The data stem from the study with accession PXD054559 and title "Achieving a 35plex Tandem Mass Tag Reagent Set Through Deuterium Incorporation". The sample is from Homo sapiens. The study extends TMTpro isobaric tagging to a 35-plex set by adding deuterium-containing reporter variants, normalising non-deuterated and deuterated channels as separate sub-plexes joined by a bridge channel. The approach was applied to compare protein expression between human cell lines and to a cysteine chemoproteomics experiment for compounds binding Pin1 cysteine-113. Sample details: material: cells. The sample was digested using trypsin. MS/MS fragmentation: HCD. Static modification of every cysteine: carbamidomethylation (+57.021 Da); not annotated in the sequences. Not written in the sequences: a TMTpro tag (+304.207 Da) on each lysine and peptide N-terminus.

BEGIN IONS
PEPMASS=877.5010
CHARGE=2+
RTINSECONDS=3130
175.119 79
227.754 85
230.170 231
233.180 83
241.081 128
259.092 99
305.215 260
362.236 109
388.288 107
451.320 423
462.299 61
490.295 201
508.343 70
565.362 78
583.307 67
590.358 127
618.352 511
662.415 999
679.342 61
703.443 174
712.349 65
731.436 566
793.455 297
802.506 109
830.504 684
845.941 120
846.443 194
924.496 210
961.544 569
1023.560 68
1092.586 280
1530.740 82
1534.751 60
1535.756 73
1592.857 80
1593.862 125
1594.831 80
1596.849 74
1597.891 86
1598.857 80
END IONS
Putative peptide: GQQLVMMPNK
Conf.: secure
Modifications: only the fixed ones
Elemental formula: C64[13C]14H134N16[15N]4O20S2
Monoisotopic mass: 1752.9876 Da
Precursor error: -0.1 ppm
Backbone bonds with an ion: 9 of 9
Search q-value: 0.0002
Order not shown by the fragments: none
Peak identities:
- y3, 662.415
- b5, 830.504
- b6, 961.544
- b4, 731.436
- b3, 618.352
- y1, 451.320
- y4, 793.455
- b7, 1092.586
- cleaved tag, 305.215
- y5, 924.496
- b2, 490.295
- a4, 703.443
- a3, 590.358
- a5, 802.506
- b1, 362.236
- y2, 565.362
- y6, 1023.560
- a2, 462.299